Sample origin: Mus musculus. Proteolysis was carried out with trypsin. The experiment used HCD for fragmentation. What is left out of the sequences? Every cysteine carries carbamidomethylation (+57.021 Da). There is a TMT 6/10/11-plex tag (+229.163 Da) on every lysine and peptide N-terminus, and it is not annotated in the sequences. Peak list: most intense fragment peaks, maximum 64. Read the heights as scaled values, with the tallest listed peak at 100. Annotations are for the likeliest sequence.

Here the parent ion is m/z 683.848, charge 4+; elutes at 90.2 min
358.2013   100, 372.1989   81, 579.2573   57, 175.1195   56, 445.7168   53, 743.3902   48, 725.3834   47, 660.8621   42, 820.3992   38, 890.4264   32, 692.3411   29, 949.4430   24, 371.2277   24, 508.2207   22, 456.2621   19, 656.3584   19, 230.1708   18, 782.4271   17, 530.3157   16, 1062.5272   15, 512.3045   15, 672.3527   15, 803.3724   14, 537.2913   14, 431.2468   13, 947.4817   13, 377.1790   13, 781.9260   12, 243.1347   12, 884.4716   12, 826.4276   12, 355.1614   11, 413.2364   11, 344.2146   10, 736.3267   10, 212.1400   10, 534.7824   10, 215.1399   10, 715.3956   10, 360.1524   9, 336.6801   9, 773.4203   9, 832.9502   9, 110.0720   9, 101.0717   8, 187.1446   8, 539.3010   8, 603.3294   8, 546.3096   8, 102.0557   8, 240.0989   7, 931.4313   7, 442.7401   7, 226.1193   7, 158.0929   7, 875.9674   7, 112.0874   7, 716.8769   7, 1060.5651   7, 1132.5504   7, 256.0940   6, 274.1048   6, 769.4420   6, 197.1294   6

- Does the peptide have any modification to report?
  Yes. The peptide carries the following: phosphorylation on S5.

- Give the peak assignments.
  175.1195: y(1)+ +R
537.2913: y(4)+ +PHQ
539.3010: y(9)++
660.8621: y(12)++ +GSV
725.3834: y(13)++ +E
781.9260: y(14)++ +I
875.9674: y(16)++ +ST
344.2146: b(1)+ +N
431.2468: b(2)+ +S
530.3157: b(3)+ +V
158.0929: y(1)-NH3+
773.4203: y(6)-NH3+
947.4817: y(8)-NH3+
1060.5651: y(9)-NH3+
716.8769: y(13)-NH3++
413.2364: b(2)-H2O+
512.3045: b(3)-H2O+
656.3584: b(5)-H3PO4+
736.3267: b(5)-H2O+
769.4420: b(6)-H3PO4+
884.4716: b(7)-H3PO4+
256.0940: internal EGS-H2O
274.1048: internal EGS
101.0717: imm Q
102.0557: imm E
110.0720: imm H
112.0874: imm R-NH3
230.1708: intact tag
782.4271: y(14)++ isotope

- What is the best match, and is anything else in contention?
  - NSVGS(+79.97)LDSTIEGSVISSPRPHQR - strong, 95%